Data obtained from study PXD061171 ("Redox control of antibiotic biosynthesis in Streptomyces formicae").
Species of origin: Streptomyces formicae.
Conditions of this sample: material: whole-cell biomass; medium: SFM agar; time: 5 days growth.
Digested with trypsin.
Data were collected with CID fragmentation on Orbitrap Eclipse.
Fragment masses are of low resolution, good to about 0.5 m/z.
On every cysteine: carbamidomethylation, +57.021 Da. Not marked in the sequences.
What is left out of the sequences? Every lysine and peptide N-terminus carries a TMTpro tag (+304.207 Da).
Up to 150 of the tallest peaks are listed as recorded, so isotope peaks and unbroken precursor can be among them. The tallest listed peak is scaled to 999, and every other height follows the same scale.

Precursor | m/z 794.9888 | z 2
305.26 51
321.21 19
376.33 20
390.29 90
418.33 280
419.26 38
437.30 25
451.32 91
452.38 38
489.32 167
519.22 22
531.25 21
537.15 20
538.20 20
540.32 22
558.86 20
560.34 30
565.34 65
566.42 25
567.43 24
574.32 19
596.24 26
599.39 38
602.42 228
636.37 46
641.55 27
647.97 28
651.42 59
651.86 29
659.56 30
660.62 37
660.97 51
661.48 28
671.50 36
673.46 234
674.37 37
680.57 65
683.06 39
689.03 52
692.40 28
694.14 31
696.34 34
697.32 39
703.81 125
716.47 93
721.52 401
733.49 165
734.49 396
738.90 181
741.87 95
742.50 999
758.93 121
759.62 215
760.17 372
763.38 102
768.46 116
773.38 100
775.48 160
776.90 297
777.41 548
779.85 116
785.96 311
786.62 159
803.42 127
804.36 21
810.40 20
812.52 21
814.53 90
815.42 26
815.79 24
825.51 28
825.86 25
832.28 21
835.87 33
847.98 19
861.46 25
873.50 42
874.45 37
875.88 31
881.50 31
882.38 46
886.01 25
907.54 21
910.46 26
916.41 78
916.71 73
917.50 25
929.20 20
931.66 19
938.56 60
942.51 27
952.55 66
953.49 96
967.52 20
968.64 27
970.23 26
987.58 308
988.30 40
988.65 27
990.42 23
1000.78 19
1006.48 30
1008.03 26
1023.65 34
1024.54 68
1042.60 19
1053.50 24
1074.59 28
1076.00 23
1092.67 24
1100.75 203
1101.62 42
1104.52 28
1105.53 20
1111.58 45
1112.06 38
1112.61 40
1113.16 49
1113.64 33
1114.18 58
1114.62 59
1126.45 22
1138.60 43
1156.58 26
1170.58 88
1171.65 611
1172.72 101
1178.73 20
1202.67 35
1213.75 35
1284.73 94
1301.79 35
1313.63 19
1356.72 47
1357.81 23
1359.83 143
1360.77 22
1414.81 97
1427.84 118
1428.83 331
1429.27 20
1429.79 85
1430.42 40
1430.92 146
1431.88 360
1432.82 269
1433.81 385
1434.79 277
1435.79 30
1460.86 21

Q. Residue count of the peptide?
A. Length: 14 residues.

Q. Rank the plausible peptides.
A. LAIAISGGSGAVLR (prob. 99%)

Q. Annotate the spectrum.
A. {"1171.65": "y13+", "785.96": "precursor-H2O++", "987.58": "y11+", "418.33": "b1+", "673.46": "b4+", "602.42": "b3+ or y6+", "1100.75": "y12+", "489.32": "b2+", "803.42": "y9+", "768.46": "b5-H2O+", "1172.72": "y13+ isotope", "1414.81": "b13+", "716.47": "y8+", "390.29": "a1+", "873.50": "b6+", "1101.62": "y12+ isotope", "419.26": "b1+ isotope", "674.37": "b4+ isotope", "1301.79": "b12+", "1202.67": "b11+", "1074.59": "b9+", "804.36": "y9+ isotope"}

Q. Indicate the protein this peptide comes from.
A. Glycerol dehydrogenase (KY5_7128, A0A291QKV7), residues 40 to 53.